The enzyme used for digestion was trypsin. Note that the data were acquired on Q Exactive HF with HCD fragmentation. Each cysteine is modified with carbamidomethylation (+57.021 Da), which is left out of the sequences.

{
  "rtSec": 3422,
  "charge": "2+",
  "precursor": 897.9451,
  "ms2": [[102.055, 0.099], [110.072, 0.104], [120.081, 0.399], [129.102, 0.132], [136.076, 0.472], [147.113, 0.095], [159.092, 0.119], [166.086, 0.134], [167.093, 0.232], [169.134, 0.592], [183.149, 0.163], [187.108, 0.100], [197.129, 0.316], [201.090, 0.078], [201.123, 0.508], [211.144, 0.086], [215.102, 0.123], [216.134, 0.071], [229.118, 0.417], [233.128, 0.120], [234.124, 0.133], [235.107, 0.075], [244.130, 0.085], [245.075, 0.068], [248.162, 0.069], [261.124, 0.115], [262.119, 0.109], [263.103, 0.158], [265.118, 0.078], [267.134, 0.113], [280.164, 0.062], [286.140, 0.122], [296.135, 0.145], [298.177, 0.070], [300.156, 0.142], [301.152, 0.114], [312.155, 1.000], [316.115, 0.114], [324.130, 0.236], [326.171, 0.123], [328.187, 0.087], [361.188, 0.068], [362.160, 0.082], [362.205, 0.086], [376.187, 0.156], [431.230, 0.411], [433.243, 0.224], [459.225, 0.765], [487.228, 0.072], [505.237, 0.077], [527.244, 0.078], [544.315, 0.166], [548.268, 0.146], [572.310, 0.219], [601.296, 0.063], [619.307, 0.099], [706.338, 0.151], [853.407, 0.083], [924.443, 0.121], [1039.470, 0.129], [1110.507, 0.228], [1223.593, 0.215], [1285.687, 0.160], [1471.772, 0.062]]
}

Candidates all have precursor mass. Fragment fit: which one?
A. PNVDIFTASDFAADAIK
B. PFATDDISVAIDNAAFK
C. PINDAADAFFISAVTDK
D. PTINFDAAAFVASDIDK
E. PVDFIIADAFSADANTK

E; PVDFIIADAFSADANTK. b and y ions matched to peaks: 1 for A, 1 for B, 2 for C, 1 for D and 16 for E.

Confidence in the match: near certain
Ions assigned: 120.081 Imm-F; 129.102 y1-H2O; 147.113 y1; 169.134 a2; 187.108 internal-VD-CO; 197.129 b2; 215.102 internal-VD; 235.107 internal-FS; 248.162 y2; 263.103 internal-DF; 300.156 internal-IAD; 312.155 b3; 362.205 y3; 376.187 internal-DFI; 431.230 a4; 433.243 y4; 459.225 b4; 544.315 a5; 548.268 y5; 572.310 b5; 601.296 y6-H2O; 619.307 y6; 706.338 y7; 853.407 y8; 924.443 y9; 1039.470 y10; 1110.507 y11; 1223.593 y12